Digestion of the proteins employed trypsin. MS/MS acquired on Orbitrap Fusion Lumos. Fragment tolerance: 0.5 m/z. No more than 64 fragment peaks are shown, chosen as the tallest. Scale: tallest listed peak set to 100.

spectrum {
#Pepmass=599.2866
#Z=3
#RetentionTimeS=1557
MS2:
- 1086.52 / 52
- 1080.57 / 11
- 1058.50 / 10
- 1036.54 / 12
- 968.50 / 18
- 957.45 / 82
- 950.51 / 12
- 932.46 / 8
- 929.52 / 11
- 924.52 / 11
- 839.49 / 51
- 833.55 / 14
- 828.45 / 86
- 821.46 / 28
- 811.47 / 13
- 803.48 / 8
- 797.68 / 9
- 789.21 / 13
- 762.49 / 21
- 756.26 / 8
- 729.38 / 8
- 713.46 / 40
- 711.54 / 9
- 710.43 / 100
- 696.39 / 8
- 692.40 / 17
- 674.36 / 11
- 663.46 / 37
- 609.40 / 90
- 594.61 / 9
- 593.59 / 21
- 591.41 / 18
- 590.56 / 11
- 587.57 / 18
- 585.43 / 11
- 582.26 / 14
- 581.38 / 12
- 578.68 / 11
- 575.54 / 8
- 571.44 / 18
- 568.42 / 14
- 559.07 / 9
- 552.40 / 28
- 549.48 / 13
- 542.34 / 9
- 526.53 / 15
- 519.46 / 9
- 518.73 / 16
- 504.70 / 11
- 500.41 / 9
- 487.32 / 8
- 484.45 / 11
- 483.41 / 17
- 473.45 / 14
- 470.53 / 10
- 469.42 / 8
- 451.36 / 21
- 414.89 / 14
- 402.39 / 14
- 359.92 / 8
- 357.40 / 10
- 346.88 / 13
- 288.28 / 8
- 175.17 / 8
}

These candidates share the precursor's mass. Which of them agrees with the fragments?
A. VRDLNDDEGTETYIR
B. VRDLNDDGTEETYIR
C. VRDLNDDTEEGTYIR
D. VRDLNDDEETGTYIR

Option D.

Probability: 0.99
Labelled peaks:
ion	m/z
y6	710.43
y5	609.40
b7	828.45
b8	957.45
b9	1086.52
y7	839.49
b6 or y12++	713.46
y4	552.40
y3	451.36
p-H2O+++	593.59
y8	968.50
y6-H2O	692.40
b7++	414.89
b14++	811.47
b5-NH3	581.38
b10-H2O++	585.43
b6++	357.40
y6 isotope	711.54
y9++	542.34
y1	175.17
b6-NH3	696.39
y2	288.28